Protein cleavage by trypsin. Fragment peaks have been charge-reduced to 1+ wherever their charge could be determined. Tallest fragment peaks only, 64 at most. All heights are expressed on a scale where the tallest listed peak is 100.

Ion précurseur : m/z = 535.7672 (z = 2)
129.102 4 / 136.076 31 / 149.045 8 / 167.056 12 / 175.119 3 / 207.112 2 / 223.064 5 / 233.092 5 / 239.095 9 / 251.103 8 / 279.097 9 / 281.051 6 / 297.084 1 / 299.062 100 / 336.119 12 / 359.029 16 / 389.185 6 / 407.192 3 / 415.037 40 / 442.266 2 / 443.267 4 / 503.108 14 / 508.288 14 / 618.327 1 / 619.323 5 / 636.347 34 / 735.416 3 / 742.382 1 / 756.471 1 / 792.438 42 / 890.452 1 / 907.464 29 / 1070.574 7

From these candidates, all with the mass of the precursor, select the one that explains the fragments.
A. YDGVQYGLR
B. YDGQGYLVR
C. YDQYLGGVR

A: YDGVQYGLR.

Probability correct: 0.99
Annotation: 136.08 -> Imm-Y | 175.12 -> y1 | 251.10 -> a2 | 279.10 -> b2 | 336.12 -> b3 | 508.29 -> y4 | 619.32 -> y5-NH3 | 636.35 -> y5 | 735.42 -> y6 | 792.44 -> y7 | 907.46 -> y8